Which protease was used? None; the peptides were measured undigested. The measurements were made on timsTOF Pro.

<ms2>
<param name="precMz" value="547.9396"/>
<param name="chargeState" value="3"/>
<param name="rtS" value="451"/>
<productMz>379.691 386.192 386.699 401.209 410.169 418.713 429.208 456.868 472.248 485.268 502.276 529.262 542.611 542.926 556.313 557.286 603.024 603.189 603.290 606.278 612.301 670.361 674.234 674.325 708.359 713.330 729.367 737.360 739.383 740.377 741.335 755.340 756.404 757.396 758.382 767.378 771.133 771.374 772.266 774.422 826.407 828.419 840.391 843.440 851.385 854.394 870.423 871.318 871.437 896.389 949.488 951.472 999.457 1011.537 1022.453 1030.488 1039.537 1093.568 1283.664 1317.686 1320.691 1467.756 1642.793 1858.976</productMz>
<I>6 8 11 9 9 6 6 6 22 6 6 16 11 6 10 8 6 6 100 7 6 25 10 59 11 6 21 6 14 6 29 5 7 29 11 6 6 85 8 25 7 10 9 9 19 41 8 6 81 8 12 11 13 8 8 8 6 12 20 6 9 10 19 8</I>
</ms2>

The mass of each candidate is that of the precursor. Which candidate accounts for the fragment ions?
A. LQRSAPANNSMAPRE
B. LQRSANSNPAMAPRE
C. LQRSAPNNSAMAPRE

Best fit: B

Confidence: 99%
Peak assignments: y5 at 603.290, y7 at 771.374, b8 at 871.437, y6 at 674.325, b8-17 at 854.394, b7 at 757.396, b6 at 670.361, y4 at 472.248, b7-18 at 739.383, b9-17 at 951.472, b5 at 556.313, a8 at 843.440, y3 at 401.209, y7^2+ at 386.192, b10 at 1039.537, b12-18^2+ at 612.301, b7-17 at 740.377